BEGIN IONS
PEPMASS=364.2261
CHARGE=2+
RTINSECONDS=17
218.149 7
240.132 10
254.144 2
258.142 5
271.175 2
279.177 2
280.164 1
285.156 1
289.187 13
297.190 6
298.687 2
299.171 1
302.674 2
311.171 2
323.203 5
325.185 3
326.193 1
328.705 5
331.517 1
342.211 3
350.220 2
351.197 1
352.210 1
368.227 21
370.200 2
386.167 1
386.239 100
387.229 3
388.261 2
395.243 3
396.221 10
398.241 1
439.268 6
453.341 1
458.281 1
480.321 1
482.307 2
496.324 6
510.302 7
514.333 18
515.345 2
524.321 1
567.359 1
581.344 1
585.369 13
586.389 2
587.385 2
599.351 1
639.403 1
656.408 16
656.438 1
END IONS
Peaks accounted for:
386.239 y4
368.227 y4-H2O
514.333 y5
656.408 y7
289.187 y3
585.369 y6
240.132 PAA internal
218.149 y2
510.302 b6
439.268 b5
297.190 AKP internal
328.705 y7++
325.185 b4-NH3
342.211 b4
271.175 y3-H2O
482.307 a6
581.344 b7
Leading candidate: AAAKPAAK
Assignment confidence: 0.99
Modifications: none; Elemental formula: C32H58N10O9; Calculated monoisotopic mass: 726.4388 Da

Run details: The sample material stems from Caulobacter vibrioides NA1000. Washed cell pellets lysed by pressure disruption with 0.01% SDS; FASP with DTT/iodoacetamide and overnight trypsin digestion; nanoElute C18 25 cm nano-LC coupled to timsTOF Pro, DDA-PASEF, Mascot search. Digestion was done with trypsin. Instrument for these spectra: timsTOF Pro.